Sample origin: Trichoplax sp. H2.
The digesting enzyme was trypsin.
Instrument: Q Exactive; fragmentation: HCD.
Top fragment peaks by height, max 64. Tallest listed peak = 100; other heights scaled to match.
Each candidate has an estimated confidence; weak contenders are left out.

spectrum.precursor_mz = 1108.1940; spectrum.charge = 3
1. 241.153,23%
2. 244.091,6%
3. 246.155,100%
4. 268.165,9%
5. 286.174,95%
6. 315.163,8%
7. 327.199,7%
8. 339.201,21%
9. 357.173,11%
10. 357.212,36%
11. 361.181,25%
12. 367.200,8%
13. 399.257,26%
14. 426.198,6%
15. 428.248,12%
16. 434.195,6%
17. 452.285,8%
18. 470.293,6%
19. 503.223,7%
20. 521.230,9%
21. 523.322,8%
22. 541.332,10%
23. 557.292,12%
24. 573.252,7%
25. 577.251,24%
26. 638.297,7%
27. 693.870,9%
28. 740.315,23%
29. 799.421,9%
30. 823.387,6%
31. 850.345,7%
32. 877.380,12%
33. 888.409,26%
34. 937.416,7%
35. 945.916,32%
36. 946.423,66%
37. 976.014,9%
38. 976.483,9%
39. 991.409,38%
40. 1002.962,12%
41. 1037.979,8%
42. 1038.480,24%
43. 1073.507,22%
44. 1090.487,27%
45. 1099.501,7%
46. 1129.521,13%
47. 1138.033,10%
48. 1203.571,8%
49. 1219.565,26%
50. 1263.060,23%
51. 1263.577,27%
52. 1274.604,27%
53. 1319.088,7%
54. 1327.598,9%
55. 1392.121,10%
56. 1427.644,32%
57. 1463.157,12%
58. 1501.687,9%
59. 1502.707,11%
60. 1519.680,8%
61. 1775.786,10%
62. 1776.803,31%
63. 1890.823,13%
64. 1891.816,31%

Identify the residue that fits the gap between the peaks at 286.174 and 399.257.
The observed gap, 113.083, agrees with the residue mass of leucine or isoleucine (L/I), 113.084.

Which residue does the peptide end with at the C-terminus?
It is arginine (R).

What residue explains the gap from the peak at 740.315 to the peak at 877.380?
Subtraction gives 137.065, which matches the residue mass of histidine (H) (137.059).

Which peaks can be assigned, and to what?
246.155 is y2 +AR | 361.181 is y3 +D | 577.251 is y5 +TD | 740.315 is y6 +Y | 877.380 is y7 +H | 991.409 is y8 +N | 1090.487 is y9 +V | 1203.571 is y10 +I | 1274.604 is y11 +A | 1502.707 is y13 +LD | 1775.786 is y16 +GTD | 888.409 is y16(2+) | 286.174 is b3 +TAI | 399.257 is b4 +I | 470.293 is b5 +A | 541.332 is b6 +A | 799.421 is b8 +EE | 268.165 is b3-18 | 452.285 is b5-18 | 523.322 is b6-18 | 327.199 is int(IVN)

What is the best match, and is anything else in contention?
TAIIAAEESYEAAINGTDLDAIVNHYTDDAR [secure, 99%]

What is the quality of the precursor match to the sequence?
Expected m/z 1108.1952; deviation -1.1 ppm.

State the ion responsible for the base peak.
The ion y2 accounts for m/z 246.155: the last 2 residues (AR), charge 1+.

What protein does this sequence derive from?
SnoaL-like domain-containing protein (TRIADDRAFT_63888, B3RW03, Trichoplax adhaerens), residues 6 to 36.